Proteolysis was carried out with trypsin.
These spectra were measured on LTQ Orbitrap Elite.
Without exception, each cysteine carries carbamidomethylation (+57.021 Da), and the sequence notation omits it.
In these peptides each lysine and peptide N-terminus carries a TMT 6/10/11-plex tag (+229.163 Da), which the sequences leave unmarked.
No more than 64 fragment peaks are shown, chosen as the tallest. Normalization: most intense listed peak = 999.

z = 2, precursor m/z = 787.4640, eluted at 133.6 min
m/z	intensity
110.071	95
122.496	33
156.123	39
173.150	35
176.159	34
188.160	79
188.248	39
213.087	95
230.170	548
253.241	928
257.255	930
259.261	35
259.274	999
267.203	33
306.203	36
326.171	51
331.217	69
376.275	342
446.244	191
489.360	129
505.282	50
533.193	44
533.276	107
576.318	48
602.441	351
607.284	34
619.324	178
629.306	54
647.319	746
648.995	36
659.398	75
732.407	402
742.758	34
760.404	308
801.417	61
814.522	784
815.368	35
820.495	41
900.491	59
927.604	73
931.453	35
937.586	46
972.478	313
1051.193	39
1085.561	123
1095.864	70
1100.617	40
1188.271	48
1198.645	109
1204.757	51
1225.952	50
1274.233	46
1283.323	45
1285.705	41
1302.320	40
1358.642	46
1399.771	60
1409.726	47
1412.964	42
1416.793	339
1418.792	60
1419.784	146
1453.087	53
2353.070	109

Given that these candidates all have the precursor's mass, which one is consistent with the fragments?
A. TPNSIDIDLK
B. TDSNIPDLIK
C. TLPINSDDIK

Chosen: B (TDSNIPDLIK). Matched b and y ions stand at 5 for A, 13 for B and 5 for C.

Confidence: very high, 99%
Explained peaks: y1 (376.275), y2 (489.360), y3 (602.441), y5 (814.522), y6 (927.604), b1 (331.217), b2 (446.244), b3 (533.276), b4 (647.319), b5 (760.404), b7 (972.478), b8 (1085.561), b9 (1198.645), b4-H2O (629.306), a3 (505.282), a4 (619.324), a5 (732.407), int IPD (326.171), intact tag (230.170)